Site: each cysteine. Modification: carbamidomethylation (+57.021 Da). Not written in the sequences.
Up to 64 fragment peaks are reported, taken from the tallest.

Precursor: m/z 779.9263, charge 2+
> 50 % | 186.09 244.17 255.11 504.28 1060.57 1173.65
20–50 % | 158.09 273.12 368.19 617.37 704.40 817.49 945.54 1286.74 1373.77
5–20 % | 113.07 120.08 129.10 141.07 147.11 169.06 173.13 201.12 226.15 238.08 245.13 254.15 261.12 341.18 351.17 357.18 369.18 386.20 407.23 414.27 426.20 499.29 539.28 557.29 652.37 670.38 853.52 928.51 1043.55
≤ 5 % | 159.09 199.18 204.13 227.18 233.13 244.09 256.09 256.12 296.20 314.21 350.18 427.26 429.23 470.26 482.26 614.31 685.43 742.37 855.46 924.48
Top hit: NASLLDQLSLPYPK (99%)
Mass error: -1.4 ppm
Measured neutral mass: 1557.838 Da
Residues the ladder does not order: N1-A2
Peak labels:
y1-H2O: 129.10
y1: 147.11
a2: 158.09
b2-NH3: 169.06
internal-SL-CO: 173.13
b2: 186.09
internal-LL-CO: 199.18
internal-SL: 201.12
y2-H2O: 226.15
internal-LL: 227.18
internal-PY-CO: 233.13
internal-DQ: 244.09
y2: 244.17
a3: 245.13
b3-H2O: 255.11
b3-NH3: 256.09
internal-PY: 261.12
b3: 273.12
internal-SLL-H2O: 296.20
internal-SLL: 314.21
internal-LDQ: 357.18
b4-H2O: 368.19
b4-NH3: 369.18
b4: 386.20
y3: 407.23
internal-SLLD: 429.23
internal-LLDQ: 470.26
b5-NH3: 482.26
b5: 499.29
y4: 504.28
b6: 614.31
y5: 617.37
y6: 704.40
b7: 742.37
y7: 817.49
b8: 855.46
b9-H2O: 924.48
y8-NH3: 928.51
y8: 945.54
y9-NH3: 1043.55
y9: 1060.57
y10: 1173.65
y11: 1286.74
y12: 1373.77

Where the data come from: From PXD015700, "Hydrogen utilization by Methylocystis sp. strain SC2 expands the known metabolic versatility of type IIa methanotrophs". This sample is of Methylocystis hydrogenophila origin. The sample: strain: SC2; material: cells. Proteins were proteolysed with trypsin. These spectra were measured on Q Exactive.